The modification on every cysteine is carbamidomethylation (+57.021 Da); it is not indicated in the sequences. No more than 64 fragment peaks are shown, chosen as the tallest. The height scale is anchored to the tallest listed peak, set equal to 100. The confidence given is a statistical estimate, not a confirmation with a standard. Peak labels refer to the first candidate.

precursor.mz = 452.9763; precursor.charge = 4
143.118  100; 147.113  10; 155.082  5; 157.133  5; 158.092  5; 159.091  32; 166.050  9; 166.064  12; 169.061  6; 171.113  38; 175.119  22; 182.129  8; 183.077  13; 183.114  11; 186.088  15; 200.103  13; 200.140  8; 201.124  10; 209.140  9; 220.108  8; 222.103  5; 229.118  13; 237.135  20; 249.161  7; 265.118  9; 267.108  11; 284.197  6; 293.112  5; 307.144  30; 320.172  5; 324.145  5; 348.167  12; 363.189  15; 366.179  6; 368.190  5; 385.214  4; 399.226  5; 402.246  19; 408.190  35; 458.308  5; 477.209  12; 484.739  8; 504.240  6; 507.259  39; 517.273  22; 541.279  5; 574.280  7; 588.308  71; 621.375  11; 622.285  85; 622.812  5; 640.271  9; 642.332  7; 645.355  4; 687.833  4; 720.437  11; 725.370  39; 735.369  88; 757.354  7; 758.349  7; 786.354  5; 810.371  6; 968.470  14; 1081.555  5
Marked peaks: 588.308 [y5], 725.370 [y6], 159.091 [imm W], 517.273 [y4], 175.119 [y1], 402.246 [y3], 363.189 [y6++], 968.470 [y8], 200.103 [b2], 183.077 [b2-NH3], 348.167 [internal VHE-H2O], 484.739 [y8++], 366.179 [internal VHE], 504.240 [y12+++], 158.092 [y1-NH3], 1081.555 [y9], 541.279 [y9++], 622.812 [y10++]
Best hit: AQVHEYLGWHADNIR
Assignment confidence: high
Other contenders: -
Chemical formula: C81H117N25O23
Calculated monoisotopic mass: 1807.8754 Da
Mass error: +0.4 ppm
Share of listed intensity explained: 30%
Bond coverage: 10 of 14
Taxon: Rattus norvegicus
Residues whose order the peaks leave open: A1-Q2, H4-E5, G8-W9, N13-I14
Another precursor seems to contribute: GLLDVTCK, charge 2, m/z 453.24; its peaks: 147.113 [y1], 171.113 [b2], 284.197 [b3], 307.144 [y2], 399.226 [b4], 408.190 [y3], 507.259 [y4], 622.285 [y5], 735.369 [y6]

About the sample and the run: The sample was prepared from Rattus norvegicus. Conditions of this sample: strain: Sprague-Dawley; material: liver; treatment: disulfiram; dose: 100 mg/kg body weight; medium: standard diet; time: 12 weeks. Digest: trypsin. Which instrument and fragmentation? Q Exactive and HCD.